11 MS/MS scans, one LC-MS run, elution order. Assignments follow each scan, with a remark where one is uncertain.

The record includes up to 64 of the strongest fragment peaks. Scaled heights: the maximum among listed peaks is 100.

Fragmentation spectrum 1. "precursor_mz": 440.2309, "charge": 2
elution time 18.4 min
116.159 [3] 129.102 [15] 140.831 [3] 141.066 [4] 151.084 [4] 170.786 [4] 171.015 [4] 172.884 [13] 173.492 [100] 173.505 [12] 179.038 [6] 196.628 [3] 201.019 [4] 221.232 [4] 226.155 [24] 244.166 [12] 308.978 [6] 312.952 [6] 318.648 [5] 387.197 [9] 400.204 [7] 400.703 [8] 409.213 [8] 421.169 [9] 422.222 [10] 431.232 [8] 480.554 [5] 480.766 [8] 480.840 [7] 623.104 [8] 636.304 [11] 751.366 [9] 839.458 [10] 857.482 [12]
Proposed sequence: no confident match

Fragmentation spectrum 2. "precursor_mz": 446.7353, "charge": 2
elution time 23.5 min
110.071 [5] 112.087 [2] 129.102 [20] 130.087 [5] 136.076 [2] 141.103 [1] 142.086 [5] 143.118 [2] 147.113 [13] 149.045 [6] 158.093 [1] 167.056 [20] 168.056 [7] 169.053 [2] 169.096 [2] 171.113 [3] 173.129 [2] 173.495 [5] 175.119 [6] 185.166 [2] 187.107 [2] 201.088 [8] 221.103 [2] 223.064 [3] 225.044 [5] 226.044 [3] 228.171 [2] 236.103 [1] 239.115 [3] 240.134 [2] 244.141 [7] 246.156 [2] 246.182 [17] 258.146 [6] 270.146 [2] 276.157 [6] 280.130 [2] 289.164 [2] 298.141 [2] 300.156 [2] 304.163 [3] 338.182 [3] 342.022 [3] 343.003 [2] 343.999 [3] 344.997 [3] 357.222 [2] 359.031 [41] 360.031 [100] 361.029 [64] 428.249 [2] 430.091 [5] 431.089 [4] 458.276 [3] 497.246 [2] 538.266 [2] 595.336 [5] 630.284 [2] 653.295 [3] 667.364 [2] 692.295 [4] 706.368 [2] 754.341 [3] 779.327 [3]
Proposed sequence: unidentified

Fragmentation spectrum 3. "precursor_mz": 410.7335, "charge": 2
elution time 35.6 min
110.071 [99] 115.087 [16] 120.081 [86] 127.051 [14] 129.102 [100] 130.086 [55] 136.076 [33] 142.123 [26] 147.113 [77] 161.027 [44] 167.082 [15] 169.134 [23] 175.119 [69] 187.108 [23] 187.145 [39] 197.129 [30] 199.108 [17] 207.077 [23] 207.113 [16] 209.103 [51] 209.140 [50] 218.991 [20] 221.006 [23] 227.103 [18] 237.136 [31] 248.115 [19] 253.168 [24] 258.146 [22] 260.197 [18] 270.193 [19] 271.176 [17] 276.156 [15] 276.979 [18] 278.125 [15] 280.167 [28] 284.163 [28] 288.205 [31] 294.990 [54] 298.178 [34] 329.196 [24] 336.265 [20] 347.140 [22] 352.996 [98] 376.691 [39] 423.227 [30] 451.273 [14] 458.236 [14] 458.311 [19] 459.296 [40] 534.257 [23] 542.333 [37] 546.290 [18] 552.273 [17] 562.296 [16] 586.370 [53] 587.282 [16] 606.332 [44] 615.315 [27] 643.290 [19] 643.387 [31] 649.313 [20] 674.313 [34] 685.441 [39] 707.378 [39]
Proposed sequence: LTM[Oxidation]AQLK
Probability correct: 90%
Lower-ranked matches: n/a
Modifications: oxidation on M3 | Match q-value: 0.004 | Protein's organism: Homo sapiens | Residues whose order the peaks leave open: A4-Q5
Explained peaks: 129.10: y1-H2O; 147.11: y1; 130.09: y1-NH3; 606.33: y5; 459.30: y4; 187.15: a2; 707.38: y6; 542.33: y5-CH4SO; 298.18: b3-CH4SO; 197.13: b2-H2O; 260.20: y2
Apparently also in the isolation window: FSEEGPR [z=2] - 175.12: y1; 329.20: y3; 458.24: y4; 587.28: y5; 674.31: y6

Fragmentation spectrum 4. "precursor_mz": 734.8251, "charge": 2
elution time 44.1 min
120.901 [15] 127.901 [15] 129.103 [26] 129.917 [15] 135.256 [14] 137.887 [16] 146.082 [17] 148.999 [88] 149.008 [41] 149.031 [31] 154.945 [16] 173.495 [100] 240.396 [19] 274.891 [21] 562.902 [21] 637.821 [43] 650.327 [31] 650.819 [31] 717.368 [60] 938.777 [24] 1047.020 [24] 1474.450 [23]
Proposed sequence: unidentified

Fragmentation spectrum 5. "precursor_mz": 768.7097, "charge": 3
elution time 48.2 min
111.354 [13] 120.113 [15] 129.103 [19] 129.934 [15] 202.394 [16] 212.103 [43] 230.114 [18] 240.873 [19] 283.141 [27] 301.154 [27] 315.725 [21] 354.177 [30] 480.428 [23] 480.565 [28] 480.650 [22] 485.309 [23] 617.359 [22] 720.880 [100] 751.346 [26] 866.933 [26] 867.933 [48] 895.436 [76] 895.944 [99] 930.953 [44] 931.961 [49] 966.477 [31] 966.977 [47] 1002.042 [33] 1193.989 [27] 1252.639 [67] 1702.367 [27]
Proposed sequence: unassigned

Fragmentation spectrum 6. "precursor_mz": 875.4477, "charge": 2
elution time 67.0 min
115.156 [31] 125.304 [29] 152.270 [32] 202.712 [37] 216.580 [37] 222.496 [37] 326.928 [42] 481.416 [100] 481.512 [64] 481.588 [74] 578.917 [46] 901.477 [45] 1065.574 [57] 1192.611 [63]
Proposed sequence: LSAQSAQYSQQLQAAR
Probability correct: 60%
Lower-ranked matches: something unlisted - 40%
Explained peaks: 1192.61: y10; 901.48: y8

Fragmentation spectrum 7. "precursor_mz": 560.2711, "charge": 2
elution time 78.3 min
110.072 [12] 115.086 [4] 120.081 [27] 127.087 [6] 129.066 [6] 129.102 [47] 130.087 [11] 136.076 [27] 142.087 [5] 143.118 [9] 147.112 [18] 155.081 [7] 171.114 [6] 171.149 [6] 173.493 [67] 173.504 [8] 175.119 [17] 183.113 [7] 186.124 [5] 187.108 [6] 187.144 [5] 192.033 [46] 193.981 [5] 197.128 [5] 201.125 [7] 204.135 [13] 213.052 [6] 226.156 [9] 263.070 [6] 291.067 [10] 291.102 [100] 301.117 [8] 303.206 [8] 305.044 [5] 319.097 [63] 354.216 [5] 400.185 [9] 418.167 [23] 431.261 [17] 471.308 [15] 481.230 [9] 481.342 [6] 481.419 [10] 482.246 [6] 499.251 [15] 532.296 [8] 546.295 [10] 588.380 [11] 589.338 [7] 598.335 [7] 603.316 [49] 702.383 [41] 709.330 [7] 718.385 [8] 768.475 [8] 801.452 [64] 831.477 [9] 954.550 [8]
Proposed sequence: no peptide assigned

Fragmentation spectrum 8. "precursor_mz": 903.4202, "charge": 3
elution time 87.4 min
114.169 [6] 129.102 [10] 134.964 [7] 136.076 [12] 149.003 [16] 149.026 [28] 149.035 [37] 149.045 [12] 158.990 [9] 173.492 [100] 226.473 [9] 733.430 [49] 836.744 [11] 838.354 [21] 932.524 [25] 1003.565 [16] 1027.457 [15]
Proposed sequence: unidentified

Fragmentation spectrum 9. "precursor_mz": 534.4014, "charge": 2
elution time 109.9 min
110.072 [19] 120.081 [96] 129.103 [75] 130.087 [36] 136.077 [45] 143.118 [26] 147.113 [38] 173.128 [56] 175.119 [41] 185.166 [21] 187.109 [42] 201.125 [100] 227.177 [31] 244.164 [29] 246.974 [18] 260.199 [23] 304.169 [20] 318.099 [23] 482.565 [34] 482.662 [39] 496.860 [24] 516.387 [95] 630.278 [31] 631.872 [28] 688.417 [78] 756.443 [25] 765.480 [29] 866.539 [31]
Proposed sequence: no reliable match

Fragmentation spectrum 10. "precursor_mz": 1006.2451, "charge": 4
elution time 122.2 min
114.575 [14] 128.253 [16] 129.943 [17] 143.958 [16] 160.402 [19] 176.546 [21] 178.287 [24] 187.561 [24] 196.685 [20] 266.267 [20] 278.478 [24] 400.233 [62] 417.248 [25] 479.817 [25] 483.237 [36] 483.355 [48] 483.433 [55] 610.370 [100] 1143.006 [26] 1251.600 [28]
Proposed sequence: none found

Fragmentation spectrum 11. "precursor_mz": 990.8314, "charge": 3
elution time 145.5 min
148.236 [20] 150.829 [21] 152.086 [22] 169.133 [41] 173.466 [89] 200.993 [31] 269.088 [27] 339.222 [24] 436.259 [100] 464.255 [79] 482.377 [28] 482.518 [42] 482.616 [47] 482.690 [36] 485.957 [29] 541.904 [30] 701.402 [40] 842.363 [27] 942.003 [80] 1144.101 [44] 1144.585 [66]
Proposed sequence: unidentified

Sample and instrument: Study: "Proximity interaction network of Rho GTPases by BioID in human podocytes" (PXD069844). Sampled organism(s): Homo sapiens. Sample conditions: material: immortalized podocytes, streptavidin pulldown; treatment: BioID bait Cdc42; genotype: wild type. Protein cleavage by trypsin. Acquired on Orbitrap Fusion.